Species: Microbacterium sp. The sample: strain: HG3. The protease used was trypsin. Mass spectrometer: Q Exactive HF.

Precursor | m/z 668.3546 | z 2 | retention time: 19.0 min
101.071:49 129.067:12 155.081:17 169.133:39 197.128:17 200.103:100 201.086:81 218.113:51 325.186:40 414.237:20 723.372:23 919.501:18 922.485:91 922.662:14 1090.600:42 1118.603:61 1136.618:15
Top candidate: AGAPATREPAPVQA
Confidence in the match: 0.90
Mods: none | Elemental formula: C57H94N18O19 | Intensity explained: 78% | Backbone bonds with an ion: 4 of 13 | Source protein: Cation-transporting P-type ATPase B (F6W70_17550, A0AAD3X007) | Location: 746-759 | Measured neutral mass: 1334.695 Da | Order taken from the database: A1-G2, P4-A10, P11-V12, Q13-A14
Fragment matches:
101.071	a2
129.067	b2
169.133	int PV-CO
197.128	int PV
200.103	b3
201.086	y2-NH3
218.113	y2
414.237	y4
922.485	b10
1118.603	b12
1136.618	y11